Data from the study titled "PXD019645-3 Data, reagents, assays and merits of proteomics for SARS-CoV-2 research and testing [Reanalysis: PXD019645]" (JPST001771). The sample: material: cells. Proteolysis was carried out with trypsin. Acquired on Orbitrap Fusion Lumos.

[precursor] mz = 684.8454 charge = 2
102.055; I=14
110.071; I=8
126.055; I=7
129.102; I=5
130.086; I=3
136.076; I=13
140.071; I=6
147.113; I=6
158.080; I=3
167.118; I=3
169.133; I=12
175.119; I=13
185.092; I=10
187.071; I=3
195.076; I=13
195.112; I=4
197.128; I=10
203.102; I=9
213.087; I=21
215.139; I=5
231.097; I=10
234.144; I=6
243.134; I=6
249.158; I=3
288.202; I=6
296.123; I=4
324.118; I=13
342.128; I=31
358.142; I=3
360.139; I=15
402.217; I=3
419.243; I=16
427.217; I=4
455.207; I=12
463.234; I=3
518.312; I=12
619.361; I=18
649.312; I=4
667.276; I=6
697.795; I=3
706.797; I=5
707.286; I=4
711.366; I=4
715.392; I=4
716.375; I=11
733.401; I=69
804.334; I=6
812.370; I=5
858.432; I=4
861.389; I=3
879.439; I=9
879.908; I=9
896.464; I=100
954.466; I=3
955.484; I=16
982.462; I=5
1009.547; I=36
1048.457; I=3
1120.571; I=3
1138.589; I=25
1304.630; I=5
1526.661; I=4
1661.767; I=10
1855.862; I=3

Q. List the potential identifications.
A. ETELYNTVMLR
Posterior probability: 0.99
Could also be: none

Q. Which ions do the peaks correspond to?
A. 175.119 -> y1 | 288.202 -> y2 | 419.243 -> y3 | 518.312 -> y4 | 619.361 -> y5 | 733.401 -> y6 | 896.464 -> y7 | 1009.547 -> y8 | 1138.589 -> y9 | 231.097 -> b2 | 360.139 -> b3 | 402.217 -> y3-NH3 | 715.392 -> y6-H2O | 716.375 -> y6-NH3 | 879.439 -> y7-NH3 | 1120.571 -> y9-H2O | 213.087 -> b2-H2O | 342.128 -> b3-H2O | 102.055 -> a1 | 203.102 -> a2 | 215.139 -> int(EL-CO) | 243.134 -> int(EL) | 136.076 -> imm. Y

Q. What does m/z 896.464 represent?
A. You are looking at y7 at m/z 896.464, which corresponds to the last 7 residues (YNTVMLR), charge 1+.